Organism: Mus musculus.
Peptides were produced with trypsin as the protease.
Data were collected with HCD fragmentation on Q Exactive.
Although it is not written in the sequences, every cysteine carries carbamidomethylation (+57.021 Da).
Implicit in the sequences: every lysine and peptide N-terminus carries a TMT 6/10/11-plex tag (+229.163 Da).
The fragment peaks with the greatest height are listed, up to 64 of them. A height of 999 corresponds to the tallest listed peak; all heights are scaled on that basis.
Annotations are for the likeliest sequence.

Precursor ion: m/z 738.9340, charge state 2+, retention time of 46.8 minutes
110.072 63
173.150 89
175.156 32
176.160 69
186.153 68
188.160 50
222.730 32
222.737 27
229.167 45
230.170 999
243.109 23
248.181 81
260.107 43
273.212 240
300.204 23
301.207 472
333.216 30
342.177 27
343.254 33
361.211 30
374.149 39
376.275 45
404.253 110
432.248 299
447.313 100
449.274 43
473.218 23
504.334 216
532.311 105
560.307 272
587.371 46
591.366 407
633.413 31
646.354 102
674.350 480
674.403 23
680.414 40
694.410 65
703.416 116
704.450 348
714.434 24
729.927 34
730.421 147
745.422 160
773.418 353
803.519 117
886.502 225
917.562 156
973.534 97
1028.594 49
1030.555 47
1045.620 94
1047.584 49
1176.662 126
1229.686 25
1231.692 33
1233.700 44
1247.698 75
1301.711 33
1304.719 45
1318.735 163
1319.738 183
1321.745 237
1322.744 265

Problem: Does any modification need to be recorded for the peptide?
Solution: None to report.

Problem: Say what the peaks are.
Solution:
447.313 → y2
504.334 → y3
591.366 → y4
704.450 → y5
803.519 → y6
917.562 → y7
1045.620 → y8
1176.662 → y9
301.207 → b1
432.248 → b2
560.307 → b3
674.350 → b4
773.418 → b5
886.502 → b6
973.534 → b7
1030.555 → b8
694.410 → b9^2+
1028.594 → y8-NH3
273.212 → a1
404.253 → a2
532.311 → a3
646.354 → a4
745.422 → a5
729.927 → precursor-H2O^2+
730.421 → precursor-NH3^2+
243.109 → internal QN
260.107 → internal MQ
342.177 → internal QNV
374.149 → internal MQN
473.218 → internal MQNV
230.170 → tag ion

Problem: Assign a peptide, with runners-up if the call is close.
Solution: AMQNVLSGKA (prob. 0.99)

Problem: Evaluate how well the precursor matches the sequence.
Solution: m/z (calc) = 738.9341; error = -0.1 ppm.

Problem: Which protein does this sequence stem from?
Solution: NADH dehydrogenase [ubiquinone] 1 alpha subcomplex subunit 2 (Ndufa2, Q9CQ75), residues 90 to 99.

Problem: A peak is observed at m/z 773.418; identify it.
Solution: At m/z 773.418: b5, corresponding to the first 5 residues (AMQNV), charge 1+.

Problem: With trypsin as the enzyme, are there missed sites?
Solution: The enzyme failed to cut after K9, giving a count of 1.